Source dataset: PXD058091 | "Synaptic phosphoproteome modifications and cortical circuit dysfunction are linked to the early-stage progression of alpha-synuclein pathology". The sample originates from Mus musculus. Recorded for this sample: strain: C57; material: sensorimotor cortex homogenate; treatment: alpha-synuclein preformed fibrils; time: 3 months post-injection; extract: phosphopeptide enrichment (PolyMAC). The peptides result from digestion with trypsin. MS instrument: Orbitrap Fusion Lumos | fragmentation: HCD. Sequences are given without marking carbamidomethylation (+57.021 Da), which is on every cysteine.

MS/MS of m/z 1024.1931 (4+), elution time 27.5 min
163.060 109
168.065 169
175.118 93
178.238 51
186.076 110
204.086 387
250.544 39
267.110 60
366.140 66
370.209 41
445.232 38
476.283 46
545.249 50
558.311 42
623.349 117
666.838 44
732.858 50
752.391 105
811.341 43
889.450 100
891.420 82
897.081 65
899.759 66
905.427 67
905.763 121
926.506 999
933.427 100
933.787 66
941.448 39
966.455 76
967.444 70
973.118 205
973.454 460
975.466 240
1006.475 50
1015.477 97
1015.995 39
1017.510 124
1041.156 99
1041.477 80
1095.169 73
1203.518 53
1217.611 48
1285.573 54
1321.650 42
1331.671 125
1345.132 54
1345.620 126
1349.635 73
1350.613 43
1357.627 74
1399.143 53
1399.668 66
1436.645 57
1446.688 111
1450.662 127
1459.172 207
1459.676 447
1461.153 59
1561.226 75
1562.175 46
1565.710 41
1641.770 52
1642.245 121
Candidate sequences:
#1 LDCRHEN(HexNAc2Hex6)NTKDNSIQHEFSLTR as its M+1 isotope (0.90)
Modified residues: an N-glycan of composition HexNAc2Hex6 on N7; Calculated mass: 4091.7384 Da; Intensity explained: 46%; Bond coverage: 11 of 21; From protein: Thy-1 membrane glycoprotein (Thy1, P01831); Organism: Mus musculus; Measured neutral mass: 4092.743 Da (M+1 peak)
Fragment matches: 168.065 (HexNAc-2H2O), 175.118 (y1), 186.076 (HexNAc-H2O), 204.086 (HexNAc), 366.140 (HexHexNAc), 445.232 (y7^2), 476.283 (y4), 545.249 (b4), 623.349 (y5), 752.391 (y6), 811.341 (b6), 889.450 (y7), 905.427 (Y0^3), 905.763 (Y0^3 13C), 973.118 (Y1^3), 973.454 (Y1^3 13C), 1017.510 (y8), 1217.611 (y10), 1331.671 (y11), 1357.627 (Y0^2), 1446.688 (y12), 1459.172 (Y1^2), 1459.676 (Y1^2 13C)